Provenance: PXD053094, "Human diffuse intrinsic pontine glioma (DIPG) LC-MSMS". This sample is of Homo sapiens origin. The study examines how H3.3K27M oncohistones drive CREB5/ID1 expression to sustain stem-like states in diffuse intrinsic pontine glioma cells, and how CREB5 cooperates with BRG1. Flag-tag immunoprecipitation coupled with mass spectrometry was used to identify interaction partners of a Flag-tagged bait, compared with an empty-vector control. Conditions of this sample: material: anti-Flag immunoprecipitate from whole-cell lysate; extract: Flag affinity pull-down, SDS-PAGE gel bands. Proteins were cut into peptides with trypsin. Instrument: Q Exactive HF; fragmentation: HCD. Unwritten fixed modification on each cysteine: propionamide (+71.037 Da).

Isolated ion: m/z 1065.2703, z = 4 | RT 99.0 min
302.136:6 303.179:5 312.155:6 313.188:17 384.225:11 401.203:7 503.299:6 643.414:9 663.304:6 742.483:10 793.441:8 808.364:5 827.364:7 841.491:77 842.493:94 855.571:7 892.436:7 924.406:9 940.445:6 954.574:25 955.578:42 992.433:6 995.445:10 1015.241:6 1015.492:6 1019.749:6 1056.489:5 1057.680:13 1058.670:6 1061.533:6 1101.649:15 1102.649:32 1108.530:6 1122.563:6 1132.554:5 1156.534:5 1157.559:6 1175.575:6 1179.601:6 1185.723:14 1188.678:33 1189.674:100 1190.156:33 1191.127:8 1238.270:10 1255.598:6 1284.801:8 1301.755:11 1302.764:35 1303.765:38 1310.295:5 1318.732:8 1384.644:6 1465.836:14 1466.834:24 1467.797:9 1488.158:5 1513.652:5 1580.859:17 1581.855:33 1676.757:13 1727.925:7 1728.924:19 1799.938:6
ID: AIQAYGMKPHDIFEANDLFENGNMTQVQTTLVALAGLAK and a potassium ion in place of a proton (+37.956 Da), position not fixed by the fragments
Posterior probability: 40%
Neutral mass: 4257.052 Da
Peak assignments:
313.188	b3
384.225	b4
643.414	y7
742.483	y8
855.571	y9
1122.563	y21 2+
1132.554	y31 3+
1185.723	y12
1284.801	y13